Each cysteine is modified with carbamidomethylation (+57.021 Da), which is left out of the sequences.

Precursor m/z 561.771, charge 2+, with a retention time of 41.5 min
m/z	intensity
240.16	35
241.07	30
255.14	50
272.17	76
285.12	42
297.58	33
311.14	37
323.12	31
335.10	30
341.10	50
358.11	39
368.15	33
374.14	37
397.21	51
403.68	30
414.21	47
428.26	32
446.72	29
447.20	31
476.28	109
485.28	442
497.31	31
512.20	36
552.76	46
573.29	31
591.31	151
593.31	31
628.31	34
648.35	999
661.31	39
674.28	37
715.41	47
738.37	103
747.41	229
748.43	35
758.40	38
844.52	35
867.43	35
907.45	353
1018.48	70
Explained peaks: 272.17 -> y2; 428.26 -> y4; 485.28 -> y5; 648.35 -> y6; 747.41 -> y7; 907.45 -> y8; 358.11 -> b3-H2O; 552.76 -> p-H2O^2
Best hit: NTCVYGGVPR
P(correct): 99%
Calculated mass: 1121.5288 Da | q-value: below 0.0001 | Source protein: ATP-dependent RNA helicase dbp2 (dbp2, P24782) | Location: 226-235 | Protein's organism: Schizosaccharomyces pombe | Order not shown by the fragments: N1-T2, G7-V8, P9-R10

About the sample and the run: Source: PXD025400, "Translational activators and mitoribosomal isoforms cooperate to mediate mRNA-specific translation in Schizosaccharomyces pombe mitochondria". The specimen is from Schizosaccharomyces pombe 927. The sample: material: mitochondria; extract: anti-cMyc immunoprecipitate. enzyme=trypsin. Tandem mass spectra were obtained on timsTOF Pro.